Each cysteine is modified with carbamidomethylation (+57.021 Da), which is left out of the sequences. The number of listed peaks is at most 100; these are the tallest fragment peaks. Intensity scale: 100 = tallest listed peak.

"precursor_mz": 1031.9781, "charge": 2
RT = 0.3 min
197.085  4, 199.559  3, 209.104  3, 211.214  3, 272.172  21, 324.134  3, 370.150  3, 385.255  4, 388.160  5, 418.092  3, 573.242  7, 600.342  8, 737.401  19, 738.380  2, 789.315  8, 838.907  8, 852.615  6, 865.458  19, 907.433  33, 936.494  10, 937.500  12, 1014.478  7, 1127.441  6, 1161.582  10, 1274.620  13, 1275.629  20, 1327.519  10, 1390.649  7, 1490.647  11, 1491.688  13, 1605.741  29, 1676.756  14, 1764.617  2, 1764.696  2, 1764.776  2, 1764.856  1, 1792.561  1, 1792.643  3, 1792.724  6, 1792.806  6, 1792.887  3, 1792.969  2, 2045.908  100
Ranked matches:
1. YSHANTDNSHAQHSQIPR - firm, 99%
Formula: C85H127N31O30
Monoisotopic mass: 2061.9365 Da
Matched intensity: 30%
Bond coverage: 9 of 17
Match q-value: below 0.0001
Organism: Sordaria macrospora
Stretches of unproven order: Y1-H3, A4-N5, T6-D7, N8-H10, S14-Q15, P17-R18
Assignments: y2 (272.172), b3-H2O (370.150), y3 (385.255), b3 (388.160), b5 (573.242), y5 (600.342), y6 (737.401), b7 (789.315), y7 (865.458), y8 (936.494), y8 isotope (937.500), b10 (1127.441), y11 (1274.620)

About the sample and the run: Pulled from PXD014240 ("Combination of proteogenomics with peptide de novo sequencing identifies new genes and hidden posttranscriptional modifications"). This one is from Sordaria macrospora. Recorded for this sample: strain: R19027 (wild type); genotype: wild type; genome: PRJNA391581; material: mycelium; time: 7 days; medium: BMM liquid medium; method: trypsin digestion, pH 8. enzyme=trypsin.